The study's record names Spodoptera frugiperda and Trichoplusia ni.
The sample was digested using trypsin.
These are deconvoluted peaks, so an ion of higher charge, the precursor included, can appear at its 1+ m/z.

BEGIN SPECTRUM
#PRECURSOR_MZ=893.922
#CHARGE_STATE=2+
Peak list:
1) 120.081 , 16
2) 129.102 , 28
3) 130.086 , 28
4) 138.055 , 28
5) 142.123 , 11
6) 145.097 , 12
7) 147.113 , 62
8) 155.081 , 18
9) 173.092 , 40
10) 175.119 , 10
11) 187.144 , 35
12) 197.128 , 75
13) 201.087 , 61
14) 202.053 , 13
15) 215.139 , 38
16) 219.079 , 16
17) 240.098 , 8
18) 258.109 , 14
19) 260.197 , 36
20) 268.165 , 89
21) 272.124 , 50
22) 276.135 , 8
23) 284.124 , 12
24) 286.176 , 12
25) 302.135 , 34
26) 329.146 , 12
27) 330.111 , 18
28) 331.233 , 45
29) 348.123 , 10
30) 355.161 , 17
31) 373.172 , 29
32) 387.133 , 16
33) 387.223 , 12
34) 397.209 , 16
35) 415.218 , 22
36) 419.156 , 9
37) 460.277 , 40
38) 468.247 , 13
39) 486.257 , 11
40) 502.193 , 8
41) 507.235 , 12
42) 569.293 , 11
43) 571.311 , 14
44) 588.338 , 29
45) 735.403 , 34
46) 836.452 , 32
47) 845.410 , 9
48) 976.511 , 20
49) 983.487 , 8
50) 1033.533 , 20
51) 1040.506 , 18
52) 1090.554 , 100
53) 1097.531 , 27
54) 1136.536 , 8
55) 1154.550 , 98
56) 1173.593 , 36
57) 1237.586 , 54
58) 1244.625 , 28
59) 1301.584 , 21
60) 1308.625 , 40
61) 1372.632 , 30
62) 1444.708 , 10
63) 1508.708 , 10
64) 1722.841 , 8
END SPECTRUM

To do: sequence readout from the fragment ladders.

The 2+ precursor at m/z 893.922 corresponds to a neutral mass of 1785.829 Da.

y ladder (C-terminus first), start = water + proton (19.018):
y1 147.113: +128.095 = K
y2 260.197: +113.084 = L/I
y3 331.233: +71.036 = A
y4 460.277: +129.044 = E
y5 588.338: +128.061 = Q
y6 735.403: +147.065 = F
y7 836.452: +101.049 = T
y8 983.487: +147.035 = M(+15.99)
y9 1040.506: +57.019 = G
y10 1097.531: +57.025 = G
y11 1154.550: +57.019 = G
y12 1301.584: +147.034 = M(+15.99)
y13 1372.632: +71.048 = A
From the last y ion to the intact peptide (MH+): 414.20 = a gap (residues unknown)

Here is the b series, read from the N-terminus and starting from a proton (1.007):
b2 215.139: +214.132 = tentatively L/I + T, order unknown
b3 286.176: +71.037 = A
b4 415.218: +129.042 = E
b5 486.257: +71.039 = A

So far the sequence reads <gap 214.132>AEAM[+15.9949]GGGM[+15.9949]TFQEALK, with masses in place of the unread parts. Each L may be isoleucine.

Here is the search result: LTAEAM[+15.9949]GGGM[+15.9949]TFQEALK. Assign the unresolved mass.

The gap of 214.132 is LT, calculated 214.132.
The peptide's calculated mass is 1785.828 Da.

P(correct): 99%
Annotation: y1 147.113; y2 260.197; y3 331.233; y4 460.277; y5 588.338; y6 735.403; y7 836.452; y8 983.487; y9 1040.506; y10 1097.531; y11 1154.550; y12 1301.584; y13 1372.632; b2 215.139; b3 286.176; b4 415.218; b5 486.257; y1-H2O 129.102; y1-NH3 130.086; y5-NH3 571.311; y9-CH4SO 976.511; y10-CH4SO 1033.533; y11-CH4SO 1090.554; y11-H2O 1136.536; y12-CH4SO 1237.586; y13-CH4SO 1308.625; y15-CH4SO 1508.708; b2-H2O 197.128; b3-H2O 268.165; b4-H2O 397.209; b5-H2O 468.247; b6-CH4SO 569.293; a2 187.144; a4 387.223; int TA-CO 145.097; int TA-H2O 155.081; int TA 173.092; int AE 201.087; int AM[+15.9949] 219.079; int QE-H2O 240.098; int QE 258.109; int AEA 272.124; int FQ 276.135; int TAE-H2O 284.124; int TAE 302.135; int QEA 329.146; int EAM[+15.9949]-H2O 330.111; int EAM[+15.9949] 348.123; int TAEA 373.172; int AEAM[+15.9949] 419.156; imm. F 120.081